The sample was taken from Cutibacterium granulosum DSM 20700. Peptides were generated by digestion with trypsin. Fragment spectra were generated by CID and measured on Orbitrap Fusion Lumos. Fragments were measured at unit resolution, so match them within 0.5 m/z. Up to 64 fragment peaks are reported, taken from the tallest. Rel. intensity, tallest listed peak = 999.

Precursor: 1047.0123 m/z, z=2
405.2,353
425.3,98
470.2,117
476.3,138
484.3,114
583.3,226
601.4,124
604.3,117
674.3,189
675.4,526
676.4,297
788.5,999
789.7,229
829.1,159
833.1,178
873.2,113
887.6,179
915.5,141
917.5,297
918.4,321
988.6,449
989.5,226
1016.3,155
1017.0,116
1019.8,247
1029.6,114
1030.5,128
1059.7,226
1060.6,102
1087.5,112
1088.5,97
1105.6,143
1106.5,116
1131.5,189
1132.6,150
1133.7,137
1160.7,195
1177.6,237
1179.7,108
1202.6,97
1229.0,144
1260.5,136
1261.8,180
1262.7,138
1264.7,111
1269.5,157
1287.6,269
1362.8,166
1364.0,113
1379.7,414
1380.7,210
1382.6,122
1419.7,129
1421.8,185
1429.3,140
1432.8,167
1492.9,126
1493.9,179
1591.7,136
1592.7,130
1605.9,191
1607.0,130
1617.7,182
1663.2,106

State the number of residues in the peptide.
Number of residues: 21.

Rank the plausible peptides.
TDDVAGDGTTTATVLAQAMVR
Reliability: 99%

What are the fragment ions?
y3 (405.2), y4 (476.3), b5-H2O (484.3), y5 (604.3), b7 (674.3), y6 (675.4), y6 13C (676.4), y7 (788.5), y7 13C (789.7), y8 (887.6), b10-H2O (915.5), y9 (988.6), y9 13C (989.5), y10 (1059.7), y10 13C (1060.6), b12-H2O (1087.5), b12-H2O 13C (1088.5), b12 (1105.6), b12 13C (1106.5), y11 (1160.7), y12 (1261.8), y12 13C (1262.7), b14-H2O (1287.6), y13 (1362.8), y13 13C (1364.0), y14 (1419.7), y16 (1591.7), y16 13C (1592.7), b17 (1617.7)